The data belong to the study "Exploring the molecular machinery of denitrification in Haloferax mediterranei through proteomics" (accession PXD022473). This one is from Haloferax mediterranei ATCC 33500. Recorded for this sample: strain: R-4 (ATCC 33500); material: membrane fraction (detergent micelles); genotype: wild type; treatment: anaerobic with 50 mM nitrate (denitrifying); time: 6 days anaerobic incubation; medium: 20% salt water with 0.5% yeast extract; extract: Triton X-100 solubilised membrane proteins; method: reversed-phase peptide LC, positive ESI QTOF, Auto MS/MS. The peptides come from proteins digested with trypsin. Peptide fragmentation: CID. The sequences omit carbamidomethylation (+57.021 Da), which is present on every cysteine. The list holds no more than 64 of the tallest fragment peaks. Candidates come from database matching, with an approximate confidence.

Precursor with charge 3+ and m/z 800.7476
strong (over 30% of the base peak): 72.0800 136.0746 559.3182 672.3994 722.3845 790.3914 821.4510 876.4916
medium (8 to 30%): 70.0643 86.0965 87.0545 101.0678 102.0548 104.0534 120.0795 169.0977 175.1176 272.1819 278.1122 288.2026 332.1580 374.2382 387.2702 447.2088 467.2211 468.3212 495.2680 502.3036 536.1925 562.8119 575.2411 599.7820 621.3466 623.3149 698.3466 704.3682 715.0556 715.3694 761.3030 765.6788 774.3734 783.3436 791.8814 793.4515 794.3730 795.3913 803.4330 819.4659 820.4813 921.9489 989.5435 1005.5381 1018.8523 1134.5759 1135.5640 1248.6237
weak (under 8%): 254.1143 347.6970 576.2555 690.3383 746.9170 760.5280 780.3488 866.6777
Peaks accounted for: 175.1176 y1 +R, 288.2026 y2 +I, 387.2702 y3 +V, 502.3036 y4 +D, 559.3182 y5 +G, 672.3994 y6 +I, 819.4659 y7 +F, 876.4916 y8 +G, 1005.5381 y9 +E, 1134.5759 y10 +E, 1248.6237 y11 +N, 790.3914 y14 2+ +PAY, 467.2211 b4, 623.3149 b6 +GV, 722.3845 b7 +V, 821.4510 b8 +V, 989.5435 b10 +PA, 495.2680 b10 2+, 698.3466 b13 2+ +YNE, 704.3682 b7-H2O, 803.4330 b8-H2O, 102.0548 a1, 793.4515 a8, 169.0977 PA internal, 278.1122 YN internal, 332.1580 PAY internal, 575.2411 PAYNE internal, 70.0643 immonium P, 72.0800 immonium V, 86.0965 immonium L/I, 87.0545 immonium N, 120.0795 immonium F, 136.0746 immonium Y
Peptide matches:
1) EHSIGVVVPAYNEEGFIGDVIR	confident
Mods: none; Calculated mass: 2399.2121 Da; Share of listed intensity explained: 75%; Bonds covered: 16 of 21; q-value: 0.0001; Organism: Haloferax mediterranei